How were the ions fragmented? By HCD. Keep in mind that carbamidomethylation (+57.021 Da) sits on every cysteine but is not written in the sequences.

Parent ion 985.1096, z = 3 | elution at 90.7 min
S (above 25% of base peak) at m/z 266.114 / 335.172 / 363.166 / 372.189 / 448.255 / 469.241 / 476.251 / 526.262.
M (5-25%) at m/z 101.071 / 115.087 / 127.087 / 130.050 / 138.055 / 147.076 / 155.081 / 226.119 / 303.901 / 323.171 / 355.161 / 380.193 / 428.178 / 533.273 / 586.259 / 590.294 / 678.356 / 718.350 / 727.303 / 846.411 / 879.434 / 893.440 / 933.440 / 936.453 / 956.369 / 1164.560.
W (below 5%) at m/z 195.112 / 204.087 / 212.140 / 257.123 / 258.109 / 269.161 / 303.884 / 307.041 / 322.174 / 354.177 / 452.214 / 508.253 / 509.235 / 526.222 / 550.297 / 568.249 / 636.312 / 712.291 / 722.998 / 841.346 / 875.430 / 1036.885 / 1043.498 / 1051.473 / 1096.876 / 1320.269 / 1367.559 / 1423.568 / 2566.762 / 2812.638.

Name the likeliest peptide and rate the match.
[Gln->pyro-Glu]-QGPPLGGQQSQPSAGDGNQDDGPQQGPPQQ
Assignment confidence: firm
Alternative assignments: none in contention

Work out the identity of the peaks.
- 147.076: y1
- 372.189: y3
- 469.241: y4
- 526.262: y5
- 879.434: y8
- 936.453: y9
- 1051.473: y10
- 266.114: b3
- 363.166: b4
- 476.251: b5
- 533.273: b6
- 590.294: b7
- 718.350: b8
- 846.411: b9
- 933.440: b10
- 130.050: y1-NH3
- 257.123: y2-H2O
- 258.109: y2-NH3
- 354.177: y3-H2O
- 355.161: y3-NH3
- 452.214: y4-NH3
- 509.235: y5-NH3
- 1043.498: b11-H2O
- 335.172: a4
- 448.255: a5
- 127.087: int GP-CO
- 155.081: int GP
- 195.112: int PP
- 226.119: int QP
- 323.171: int PPQ
- 380.193: int QGPP
- 428.178: int PSAGD
- 508.253: int PQQGP
- 550.297: int PPLGGQ
- 101.071: immonium Q

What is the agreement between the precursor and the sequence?
The deviation from the calculated m/z of 985.1030 is +6.7 ppm.

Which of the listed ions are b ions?
b3, b4, b5, b6, b7, b8, b9 and b10.

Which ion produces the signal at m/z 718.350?
At m/z 718.350 the ion is b8, which denotes the first 8 residues (QGPPLGGQ), charge 1+.

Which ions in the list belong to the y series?
y1, y3, y4, y5, y8, y9 and y10.